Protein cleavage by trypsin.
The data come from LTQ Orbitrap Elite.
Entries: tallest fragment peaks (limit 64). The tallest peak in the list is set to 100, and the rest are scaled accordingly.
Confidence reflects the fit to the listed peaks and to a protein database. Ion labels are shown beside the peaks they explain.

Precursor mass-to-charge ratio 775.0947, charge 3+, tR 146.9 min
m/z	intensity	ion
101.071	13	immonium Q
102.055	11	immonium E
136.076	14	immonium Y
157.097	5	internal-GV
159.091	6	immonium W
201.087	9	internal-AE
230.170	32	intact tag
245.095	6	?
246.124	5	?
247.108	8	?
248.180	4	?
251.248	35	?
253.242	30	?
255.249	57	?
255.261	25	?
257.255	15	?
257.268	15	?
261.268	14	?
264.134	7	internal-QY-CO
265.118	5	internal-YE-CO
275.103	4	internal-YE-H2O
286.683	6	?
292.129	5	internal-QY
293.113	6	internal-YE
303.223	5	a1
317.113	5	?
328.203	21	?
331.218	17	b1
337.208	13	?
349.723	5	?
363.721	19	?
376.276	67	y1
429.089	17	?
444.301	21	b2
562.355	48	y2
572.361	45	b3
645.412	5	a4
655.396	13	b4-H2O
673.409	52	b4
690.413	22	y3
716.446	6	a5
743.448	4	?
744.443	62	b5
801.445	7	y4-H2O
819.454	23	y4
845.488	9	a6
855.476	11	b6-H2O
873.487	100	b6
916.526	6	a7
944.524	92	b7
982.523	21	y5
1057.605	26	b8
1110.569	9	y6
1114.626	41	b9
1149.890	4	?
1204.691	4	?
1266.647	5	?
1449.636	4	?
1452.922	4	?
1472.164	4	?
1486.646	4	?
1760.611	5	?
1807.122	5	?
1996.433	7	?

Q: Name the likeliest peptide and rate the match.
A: [+229.1629]-TIQTAEALGVQYEQWK[+229.1629] (prob. 99%)

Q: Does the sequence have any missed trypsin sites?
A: Count: 0.

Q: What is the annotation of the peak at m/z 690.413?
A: That's y3 at m/z 690.413, in other words the last 3 residues (QWK), charge 1+.

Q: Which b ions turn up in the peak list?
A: b1, b2, b3, b4, b5, b6, b7, b8 and b9.